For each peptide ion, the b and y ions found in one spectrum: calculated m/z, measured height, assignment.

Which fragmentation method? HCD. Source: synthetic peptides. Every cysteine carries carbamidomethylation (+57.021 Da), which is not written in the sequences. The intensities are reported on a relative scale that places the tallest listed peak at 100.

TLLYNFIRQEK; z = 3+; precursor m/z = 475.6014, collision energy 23
147.113	1	y1+
215.139	12	b2+
328.223	1	b3+
410.737	1	y6++
467.759	3	y7++
549.291	17	y8++
560.315	1	y4+
605.833	100	y9++
662.375	7	y10++
673.399	1	y5+
820.468	1	y6+
934.510	1	y7+

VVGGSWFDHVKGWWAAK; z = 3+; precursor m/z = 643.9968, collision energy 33
147.113	38	y1+
159.094	35	imm(W)
199.144	32	b2+
218.150	20	y2+
289.187	11	y3+
475.266	13	y4+
541.798	5	y9++
599.312	10	y10++
672.846	14	y11++
718.367	19	y6+
765.886	17	y12++
837.912	13	y14++
846.462	21	y7+
866.423	100	y15++
915.957	16	y16++
1082.589	16	y9+
1197.616	9	y10+
1344.685	6	y11+

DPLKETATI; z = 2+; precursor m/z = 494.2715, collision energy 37
132.102	100	y1+
213.087	46	b2+
233.150	72	y2+
304.187	1	y3+
326.171	34	b3+
342.682	2	b6++
378.200	1	b7++
428.724	1	b8++
436.758	1	y8++
454.266	15	b4+
583.309	17	b5+
662.372	10	y6+
684.356	19	b6+
755.393	20	b7+
775.456	3	y7+
856.441	5	b8+

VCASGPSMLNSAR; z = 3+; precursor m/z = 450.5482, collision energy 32
175.119	29	y1+
246.156	4	y2+
260.106	9	b2+
331.143	4	b3+
333.188	13	y3+
447.231	100	y4+
475.197	22	b5+
560.315	68	y5+
659.282	7	b7+
691.356	18	y6+
778.388	19	y7+
790.322	5	b8+